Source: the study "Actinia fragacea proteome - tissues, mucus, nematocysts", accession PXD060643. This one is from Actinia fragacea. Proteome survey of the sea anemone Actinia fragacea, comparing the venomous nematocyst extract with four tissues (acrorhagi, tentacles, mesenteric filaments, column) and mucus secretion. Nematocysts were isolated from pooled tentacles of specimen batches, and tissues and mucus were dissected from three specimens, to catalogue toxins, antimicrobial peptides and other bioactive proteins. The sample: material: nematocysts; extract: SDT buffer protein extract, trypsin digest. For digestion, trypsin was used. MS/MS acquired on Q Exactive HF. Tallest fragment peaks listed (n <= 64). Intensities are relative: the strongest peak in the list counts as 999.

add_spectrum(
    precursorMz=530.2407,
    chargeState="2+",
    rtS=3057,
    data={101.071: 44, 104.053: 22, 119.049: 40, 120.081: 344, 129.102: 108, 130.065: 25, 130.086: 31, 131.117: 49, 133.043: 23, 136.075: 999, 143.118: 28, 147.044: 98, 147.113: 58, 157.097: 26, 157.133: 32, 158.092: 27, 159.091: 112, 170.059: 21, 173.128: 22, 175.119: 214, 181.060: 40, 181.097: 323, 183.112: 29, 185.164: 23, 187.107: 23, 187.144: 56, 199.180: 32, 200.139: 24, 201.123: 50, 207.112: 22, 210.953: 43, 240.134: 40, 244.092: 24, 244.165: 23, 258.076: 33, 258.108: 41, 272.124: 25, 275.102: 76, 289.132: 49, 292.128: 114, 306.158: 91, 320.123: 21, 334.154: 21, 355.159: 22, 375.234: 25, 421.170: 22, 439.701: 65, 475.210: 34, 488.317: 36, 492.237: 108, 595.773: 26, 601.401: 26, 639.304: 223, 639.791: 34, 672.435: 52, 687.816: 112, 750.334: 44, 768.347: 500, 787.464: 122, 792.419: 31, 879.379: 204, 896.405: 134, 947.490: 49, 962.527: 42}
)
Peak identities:
m/z 175.119: y1 +R
m/z 306.158: y2 +M
m/z 492.237: y3 +W
m/z 639.304: y4 +F
m/z 768.347: y5 +E
m/z 896.405: y6 +Q
m/z 292.128: b2 +YQ
m/z 421.170: b3 +E
m/z 158.092: y1-NH3
m/z 289.132: y2-NH3
m/z 475.210: y3-NH3
m/z 750.334: y5-H2O
m/z 879.379: y6-NH3
m/z 439.701: y6-H2O^2
m/z 275.102: b2-NH3
m/z 258.108: internal-QE
m/z 334.154: internal-FW
m/z 101.071: immonium Q
m/z 104.053: immonium M
m/z 120.081: immonium F
m/z 136.075: immonium Y
m/z 159.091: immonium W
Peptide call: YQEFWMR
Assignment confidence: high, 99%
Modifications: none
Intensity explained: 64%
Backbone bonds with an ion: 6 of 6
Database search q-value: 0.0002
Source protein: Enoyl-CoA delta isomerase 1, mitochondrial (LOC116295374, A0A6P8HUE9)
Protein positions: 123-129
Neutral mass: 1058.467 Da
Residues whose order the peaks leave open: none